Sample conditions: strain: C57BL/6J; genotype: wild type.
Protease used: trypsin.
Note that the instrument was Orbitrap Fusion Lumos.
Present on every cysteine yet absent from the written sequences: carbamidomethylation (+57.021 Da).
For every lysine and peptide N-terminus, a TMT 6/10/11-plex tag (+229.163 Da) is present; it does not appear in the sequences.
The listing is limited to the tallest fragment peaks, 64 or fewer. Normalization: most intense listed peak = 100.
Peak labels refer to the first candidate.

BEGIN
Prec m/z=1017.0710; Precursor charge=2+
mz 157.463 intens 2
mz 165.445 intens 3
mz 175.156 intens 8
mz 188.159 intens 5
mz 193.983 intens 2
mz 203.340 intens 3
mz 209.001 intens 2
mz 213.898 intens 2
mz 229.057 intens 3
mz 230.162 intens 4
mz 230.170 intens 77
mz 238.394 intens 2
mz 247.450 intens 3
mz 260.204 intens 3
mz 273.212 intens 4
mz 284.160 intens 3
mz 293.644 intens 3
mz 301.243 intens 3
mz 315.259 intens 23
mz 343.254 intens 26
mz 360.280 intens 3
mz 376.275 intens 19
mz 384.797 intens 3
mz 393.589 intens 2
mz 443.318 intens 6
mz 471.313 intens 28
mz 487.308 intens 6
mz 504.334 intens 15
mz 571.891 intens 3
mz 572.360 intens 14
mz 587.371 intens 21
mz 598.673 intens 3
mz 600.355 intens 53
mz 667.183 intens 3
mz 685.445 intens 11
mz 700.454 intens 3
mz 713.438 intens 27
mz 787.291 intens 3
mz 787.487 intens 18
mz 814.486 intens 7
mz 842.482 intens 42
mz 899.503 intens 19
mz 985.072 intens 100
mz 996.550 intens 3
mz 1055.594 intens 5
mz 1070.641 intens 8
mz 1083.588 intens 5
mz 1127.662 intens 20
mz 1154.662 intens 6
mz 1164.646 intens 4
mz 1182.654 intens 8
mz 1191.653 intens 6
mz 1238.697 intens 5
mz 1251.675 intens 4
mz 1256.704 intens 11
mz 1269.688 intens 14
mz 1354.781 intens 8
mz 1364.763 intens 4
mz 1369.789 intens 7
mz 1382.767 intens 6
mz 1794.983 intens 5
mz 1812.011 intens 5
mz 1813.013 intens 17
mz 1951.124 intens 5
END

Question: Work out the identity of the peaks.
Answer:
mz,ion
376.275,y(1) +K
504.334,y(2) +Q
1191.653,y(9)
343.254,b(1) +L
471.313,b(2) +Q
600.355,b(3) +E
713.438,b(4) +L
842.482,b(5) +E
899.503,b(6) +G
996.550,b(7) +P
1083.588,b(8) +S
1182.654,b(9) +V
1269.688,b(10) +S
1382.767,b(11) +I
487.308,y(2)-NH3
587.371,y(3)-CH4SO
700.454,y(4)-CH4SO
787.487,y(5)-CH4SO
1070.641,y(8)-CH4SO
1127.662,y(9)-CH4SO
1256.704,y(10)-CH4SO
1369.789,y(11)-CH4SO
1164.646,b(9)-H2O
1251.675,b(10)-H2O
1364.763,b(11)-H2O
315.259,a(1)
443.318,a(2)
572.360,a(3)
685.445,a(4)
814.486,a(5)
1055.594,a(8)
1154.662,a(9)
1354.781,a(11)
985.072,precursor-CH4SO^2
284.160,int PSV
230.170,intact tag

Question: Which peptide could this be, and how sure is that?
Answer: LQELEGPSVSIM[Oxidation]QK
Reliability: firm, 99%
Other possibilities: none close

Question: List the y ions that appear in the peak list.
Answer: y1, y2 and y9.

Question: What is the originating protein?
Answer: Collagen alpha-1(XIV) chain (Col14a1, Q80X19), residues 992 to 1005.